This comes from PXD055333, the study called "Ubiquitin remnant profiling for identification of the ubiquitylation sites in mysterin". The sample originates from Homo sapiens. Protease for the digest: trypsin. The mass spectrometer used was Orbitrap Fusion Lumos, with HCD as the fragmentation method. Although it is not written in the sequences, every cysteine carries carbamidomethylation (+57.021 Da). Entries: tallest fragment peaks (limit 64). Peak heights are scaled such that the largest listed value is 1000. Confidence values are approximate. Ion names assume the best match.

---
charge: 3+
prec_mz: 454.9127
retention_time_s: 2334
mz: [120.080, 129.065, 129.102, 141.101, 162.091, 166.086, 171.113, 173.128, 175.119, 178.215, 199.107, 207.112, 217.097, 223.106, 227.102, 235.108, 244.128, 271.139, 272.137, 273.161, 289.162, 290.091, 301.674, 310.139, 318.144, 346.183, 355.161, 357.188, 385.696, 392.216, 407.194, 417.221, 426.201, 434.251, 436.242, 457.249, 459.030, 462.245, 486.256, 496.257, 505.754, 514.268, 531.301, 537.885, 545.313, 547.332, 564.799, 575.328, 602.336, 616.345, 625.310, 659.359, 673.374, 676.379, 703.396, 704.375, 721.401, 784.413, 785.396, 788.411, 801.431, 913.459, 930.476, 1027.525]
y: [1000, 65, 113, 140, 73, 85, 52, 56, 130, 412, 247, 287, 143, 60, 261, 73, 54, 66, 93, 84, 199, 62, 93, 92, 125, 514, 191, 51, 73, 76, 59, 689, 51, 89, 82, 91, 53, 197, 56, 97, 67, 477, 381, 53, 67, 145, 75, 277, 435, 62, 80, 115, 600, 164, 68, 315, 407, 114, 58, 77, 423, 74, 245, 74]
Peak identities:
175.119 → y1
289.162 → y3
346.183 → y4
417.221 → y5
659.359 → y6
788.411 → y7
462.245 → b4
575.328 → b5
704.375 → b6
272.137 → y3-17
385.696 → y7-18(2+)
434.251 → a4
547.332 → a5
676.379 → a6
120.080 → imm F
Proposed sequence: RFSALEK[GG]AGGGR, very high
Calculated monoisotopic mass: 1361.7164 Da
Mass error: -0.1 ppm
Explained intensity: 36%
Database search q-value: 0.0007
From protein: General transcription factor 3C polypeptide 1 (GTF3C1, Q12789)
Species: Homo sapiens
Neutral mass: 1361.716 Da